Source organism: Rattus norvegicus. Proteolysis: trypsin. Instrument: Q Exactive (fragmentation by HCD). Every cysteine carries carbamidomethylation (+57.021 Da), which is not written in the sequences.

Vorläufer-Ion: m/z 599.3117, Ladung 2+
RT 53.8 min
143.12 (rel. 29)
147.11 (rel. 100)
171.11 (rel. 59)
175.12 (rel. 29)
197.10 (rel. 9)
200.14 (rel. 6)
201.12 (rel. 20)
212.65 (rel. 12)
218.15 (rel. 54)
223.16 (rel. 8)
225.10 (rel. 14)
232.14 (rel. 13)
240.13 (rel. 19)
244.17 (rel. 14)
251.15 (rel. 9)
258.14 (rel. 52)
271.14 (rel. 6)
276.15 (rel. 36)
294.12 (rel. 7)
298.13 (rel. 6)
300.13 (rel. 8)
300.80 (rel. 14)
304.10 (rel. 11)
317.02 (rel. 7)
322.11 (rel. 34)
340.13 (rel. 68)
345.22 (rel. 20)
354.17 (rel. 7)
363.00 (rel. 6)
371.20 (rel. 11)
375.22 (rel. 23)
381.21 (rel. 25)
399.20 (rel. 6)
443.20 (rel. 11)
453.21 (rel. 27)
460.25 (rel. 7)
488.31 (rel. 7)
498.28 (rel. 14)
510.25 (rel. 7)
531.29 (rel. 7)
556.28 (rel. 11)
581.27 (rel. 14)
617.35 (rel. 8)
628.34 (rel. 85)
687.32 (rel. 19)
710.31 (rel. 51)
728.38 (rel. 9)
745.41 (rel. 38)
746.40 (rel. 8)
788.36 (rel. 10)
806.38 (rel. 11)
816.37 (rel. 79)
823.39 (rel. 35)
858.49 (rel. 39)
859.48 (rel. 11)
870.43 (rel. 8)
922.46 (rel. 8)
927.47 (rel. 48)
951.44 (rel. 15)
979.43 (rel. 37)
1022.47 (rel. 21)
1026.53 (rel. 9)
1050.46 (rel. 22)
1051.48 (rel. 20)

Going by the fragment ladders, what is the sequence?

Neutral mass 1196.609 Da (precursor m/z 599.3117, 2+).

Start at 19.018 (water plus a proton) and follow the y series from the C-terminus:
y1 147.11: +128.09 = K
y2 276.15: +129.04 = E
y3 375.22: +99.07 = V
y4 488.31: +113.09 = L/I
y5 617.35: +129.04 = E
y6 745.41: +128.06 = Q
y7 858.49: +113.08 = L/I
MH+ minus the last y ion: 339.13 = unidentified residues

b ladder as read from the N-terminus, with a proton (1.007) as the base:
b? 340.13: +339.12 = unidentified residues
b? 453.21: +113.08 = L/I
b? 581.27: +128.06 = Q
b? 710.31: +129.04 = E
b? 823.39: +113.08 = L/I
b? 922.46: +99.07 = V
MH+ less water exceeds the last b ion by 257.15, corresponding to possibly E + K, or R + T

Putting the steps together: <339.12>LQELVEK. This is not a full sequence. Leu and Ile weigh the same, so both are written L.

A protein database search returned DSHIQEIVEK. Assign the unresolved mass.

The gap of 339.12 is DSH, calculated 339.118.
Calculated mass 1196.604 Da; observed 1196.609 Da.

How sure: 99%
Annotated peaks:
y1 147.11
y2 276.15
y3 375.22
y4 488.31
y5 617.35
y6 745.41
y7 858.49
y8++ 498.28
b3 340.13
b4 453.21
b5 581.27
b6 710.31
b7 823.39
b8 922.46
y2-H2O 258.14
y6-NH3 728.38
b3-H2O 322.11
b7-NH3 806.38
internal-IQE 371.20
Likely also present: GRNDLMEYAK [z=2] - y2 218.15, y3 381.21, b4 443.20, b5 556.28, b7 816.37, b8 979.43, b9 1050.46